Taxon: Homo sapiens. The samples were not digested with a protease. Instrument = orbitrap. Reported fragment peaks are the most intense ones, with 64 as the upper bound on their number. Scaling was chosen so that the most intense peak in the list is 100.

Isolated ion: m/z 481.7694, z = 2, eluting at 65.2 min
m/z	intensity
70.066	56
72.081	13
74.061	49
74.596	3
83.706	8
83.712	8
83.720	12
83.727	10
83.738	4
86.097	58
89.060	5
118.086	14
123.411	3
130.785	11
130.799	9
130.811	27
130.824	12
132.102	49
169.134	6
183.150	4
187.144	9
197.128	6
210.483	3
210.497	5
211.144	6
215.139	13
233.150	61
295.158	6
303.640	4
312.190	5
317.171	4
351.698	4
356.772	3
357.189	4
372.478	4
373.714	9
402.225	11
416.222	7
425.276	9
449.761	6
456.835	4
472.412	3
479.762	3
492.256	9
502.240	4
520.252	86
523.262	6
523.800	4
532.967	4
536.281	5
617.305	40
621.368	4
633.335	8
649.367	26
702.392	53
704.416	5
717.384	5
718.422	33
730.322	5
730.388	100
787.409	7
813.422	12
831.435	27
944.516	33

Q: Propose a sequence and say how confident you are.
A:
1) ERAYPLTL: 0.98

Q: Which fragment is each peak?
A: 730.388 b6, 520.252 b4, 233.150 y2, 86.097 imm. L/I, 70.066 imm. P, 702.392 a6, 132.102 y1, 74.061 imm. T, 617.305 b5, 831.435 b7, 215.139 y2-H2O, 813.422 b7-H2O, 492.256 a4, 425.276 y4-H2O, 416.222 b7++, 211.144 PL internal, 312.190 PLT internal, 183.150 PL-CO internal, 502.240 b4-H2O, 357.189 b3

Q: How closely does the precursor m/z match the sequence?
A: Computed m/z 481.7689, giving +1.0 ppm error.

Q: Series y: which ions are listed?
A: y1 and y2.

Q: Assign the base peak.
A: The ion b6 gives the peak at m/z 730.388; it corresponds to the first 6 residues (ERAYPL), charge 1+.